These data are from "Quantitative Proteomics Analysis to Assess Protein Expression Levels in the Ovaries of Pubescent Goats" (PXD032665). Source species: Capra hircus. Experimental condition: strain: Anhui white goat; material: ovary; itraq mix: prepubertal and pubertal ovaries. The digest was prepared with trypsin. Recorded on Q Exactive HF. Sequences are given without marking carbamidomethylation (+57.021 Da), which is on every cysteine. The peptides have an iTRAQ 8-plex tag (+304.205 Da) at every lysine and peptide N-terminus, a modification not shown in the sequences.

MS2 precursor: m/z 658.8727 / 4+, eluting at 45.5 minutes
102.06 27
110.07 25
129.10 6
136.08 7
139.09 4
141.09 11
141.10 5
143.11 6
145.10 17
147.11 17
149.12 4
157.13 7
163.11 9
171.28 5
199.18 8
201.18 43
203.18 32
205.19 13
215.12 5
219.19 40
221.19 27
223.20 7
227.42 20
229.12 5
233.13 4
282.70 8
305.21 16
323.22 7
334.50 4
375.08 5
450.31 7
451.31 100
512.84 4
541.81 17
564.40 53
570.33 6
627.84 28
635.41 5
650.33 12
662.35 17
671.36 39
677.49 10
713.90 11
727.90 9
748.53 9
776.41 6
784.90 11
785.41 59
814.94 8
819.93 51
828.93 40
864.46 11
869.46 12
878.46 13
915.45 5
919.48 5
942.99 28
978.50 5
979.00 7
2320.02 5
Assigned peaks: 451.31 y1 | 785.41 b9^2+ | 564.40 y2 | 819.93 b10-H2O^2+ | 828.93 b10^2+ | 671.36 b7^2+ | 942.99 b12^2+ | 627.84 b6^2+ | 102.06 imm(E) | 662.35 b7-H2O^2+ | 541.81 b4^2+ | 305.21 tag ion | 878.46 b11^2+ | 869.46 b11-H2O^2+ | 650.33 b3 | 677.49 y3 | 727.90 b8^2+ | 748.53 y4 | 282.70 y2^2+ | 979.00 b13^2+ 13C | 776.41 b9-H2O^2+ | 570.33 b5^2+ | 978.50 b13^2+ | 229.12 LD internal
ID: TEDKGDSLDSVEALIK, 0.99
Modified residues: only the fixed ones
Calculated mass: 2631.4735 Da
Explained intensity: 58%
Cleavages seen: 13 of 15
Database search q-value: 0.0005
Observed mass: 2631.462 Da
Order taken from the database: T1-D3